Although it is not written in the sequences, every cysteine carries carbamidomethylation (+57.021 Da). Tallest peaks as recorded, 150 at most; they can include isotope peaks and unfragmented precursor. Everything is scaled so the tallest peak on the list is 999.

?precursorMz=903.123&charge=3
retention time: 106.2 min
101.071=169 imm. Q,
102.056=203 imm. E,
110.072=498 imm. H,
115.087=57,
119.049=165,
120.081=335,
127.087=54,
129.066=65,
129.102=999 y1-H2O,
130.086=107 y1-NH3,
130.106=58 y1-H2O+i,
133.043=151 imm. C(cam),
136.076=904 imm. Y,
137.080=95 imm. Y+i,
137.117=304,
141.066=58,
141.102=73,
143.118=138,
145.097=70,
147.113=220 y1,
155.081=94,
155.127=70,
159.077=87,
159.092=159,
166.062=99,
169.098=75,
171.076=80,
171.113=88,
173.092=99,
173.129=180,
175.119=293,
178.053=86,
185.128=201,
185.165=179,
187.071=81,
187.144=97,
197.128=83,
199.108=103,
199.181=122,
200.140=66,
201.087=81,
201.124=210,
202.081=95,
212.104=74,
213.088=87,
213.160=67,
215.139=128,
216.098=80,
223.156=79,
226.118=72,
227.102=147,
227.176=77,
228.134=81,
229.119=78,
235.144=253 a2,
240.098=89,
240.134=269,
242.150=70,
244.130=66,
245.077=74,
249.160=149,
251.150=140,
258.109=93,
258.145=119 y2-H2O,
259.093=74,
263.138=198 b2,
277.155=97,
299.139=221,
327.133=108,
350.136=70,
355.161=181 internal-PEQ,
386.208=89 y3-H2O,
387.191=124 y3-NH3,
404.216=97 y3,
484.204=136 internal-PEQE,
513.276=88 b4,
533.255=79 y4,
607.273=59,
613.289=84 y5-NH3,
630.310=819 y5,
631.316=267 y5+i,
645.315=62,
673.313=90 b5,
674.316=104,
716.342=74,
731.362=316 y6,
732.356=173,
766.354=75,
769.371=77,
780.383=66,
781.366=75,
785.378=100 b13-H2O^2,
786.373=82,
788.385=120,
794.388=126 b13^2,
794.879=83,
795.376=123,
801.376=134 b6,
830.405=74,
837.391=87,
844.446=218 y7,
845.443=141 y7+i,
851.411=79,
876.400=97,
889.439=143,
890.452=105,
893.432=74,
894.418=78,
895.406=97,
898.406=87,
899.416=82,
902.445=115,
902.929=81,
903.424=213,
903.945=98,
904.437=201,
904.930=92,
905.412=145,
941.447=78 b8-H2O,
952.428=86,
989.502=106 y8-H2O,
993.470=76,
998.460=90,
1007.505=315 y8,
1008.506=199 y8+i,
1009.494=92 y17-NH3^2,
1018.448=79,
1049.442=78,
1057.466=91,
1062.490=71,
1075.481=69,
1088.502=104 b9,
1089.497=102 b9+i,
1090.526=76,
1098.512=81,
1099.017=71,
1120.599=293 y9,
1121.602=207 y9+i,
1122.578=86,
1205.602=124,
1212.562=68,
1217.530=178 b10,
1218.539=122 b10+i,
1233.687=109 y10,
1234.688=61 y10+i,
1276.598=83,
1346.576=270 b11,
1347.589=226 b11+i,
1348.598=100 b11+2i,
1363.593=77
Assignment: YVLHCQGTEEEKILYLTPEQEK (99%)
Molecular formula: C120H187N29O40S
Calculated mass: 2706.3211 Da
Intensity explained: 47%
Backbone bonds with an ion: 16 of 21
From protein: Eukaryotic peptide chain release factor subunit 1 (ETF1, P62495)
Taxon: Homo sapiens
Measured neutral mass: 2706.347 Da

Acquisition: The sample comes from Homo sapiens. Recorded for this sample: material: breast tumour tissue (FFPE) spiked with super-SILAC mix. The sample was digested using trypsin. Ion dissociation was performed by HCD.